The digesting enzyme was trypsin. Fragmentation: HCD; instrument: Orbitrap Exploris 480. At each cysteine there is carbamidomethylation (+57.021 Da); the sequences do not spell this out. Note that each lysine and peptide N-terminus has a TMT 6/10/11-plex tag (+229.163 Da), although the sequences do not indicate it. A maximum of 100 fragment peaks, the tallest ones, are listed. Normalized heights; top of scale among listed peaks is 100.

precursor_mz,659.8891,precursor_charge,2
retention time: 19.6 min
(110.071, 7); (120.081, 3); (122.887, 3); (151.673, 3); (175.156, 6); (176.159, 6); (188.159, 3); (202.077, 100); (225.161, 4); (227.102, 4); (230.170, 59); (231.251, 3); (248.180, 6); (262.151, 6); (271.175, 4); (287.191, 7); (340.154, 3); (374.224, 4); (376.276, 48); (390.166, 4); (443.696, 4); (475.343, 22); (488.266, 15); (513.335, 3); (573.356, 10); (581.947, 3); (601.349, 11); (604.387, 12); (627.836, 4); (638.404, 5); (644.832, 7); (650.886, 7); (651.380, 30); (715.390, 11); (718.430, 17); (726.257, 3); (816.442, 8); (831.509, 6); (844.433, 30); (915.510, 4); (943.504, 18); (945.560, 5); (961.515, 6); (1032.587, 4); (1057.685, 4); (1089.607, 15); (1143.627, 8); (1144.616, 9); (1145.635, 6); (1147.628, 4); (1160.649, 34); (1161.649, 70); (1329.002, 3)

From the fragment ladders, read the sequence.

Precursor neutral mass is 1317.764 Da (m/z 659.8891, charge state 2+).

Series: y; read from: C-terminus; start: water plus a proton (19.018):
y1 376.276: +357.258 = K(+229.16)
y2 475.343: +99.067 = V
y3 604.387: +129.044 = E
y4 718.430: +114.043 = N
y5 831.509: +113.079 = L/I
y6 945.560: +114.051 = N
y7 1032.587: +87.027 = S
Mass difference, last y ion to MH+: 286.18 = G with the terminal +229.16

b series from the N-terminal end, starting value H+ (1.007):
b1 287.191: +286.184 = G with the terminal +229.16
b2 374.224: +87.033 = S
b3 488.266: +114.042 = N
b4 601.349: +113.083 = L/I
b5 715.390: +114.041 = N
b6 844.433: +129.043 = E
b7 943.504: +99.071 = V
Taking water and the last b ion from MH+ leaves 357.26 = K(+229.16)

Result: GSNLNEVK, 1317.766 Da (calculated). Telling L from I takes more than these masses.

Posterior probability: 99%
Peak labels:
  230.170 whole tag
  287.191 b1
  374.224 b2
  376.276 y1
  475.343 y2
  488.266 b3
  573.356 a4
  601.349 b4
  604.387 y3
  650.886 precursor-H2O++
  651.380 precursor-NH3++
  715.390 b5
  718.430 y4
  816.442 a6
  831.509 y5
  844.433 b6
  915.510 a7
  943.504 b7
  945.560 y6
  1032.587 y7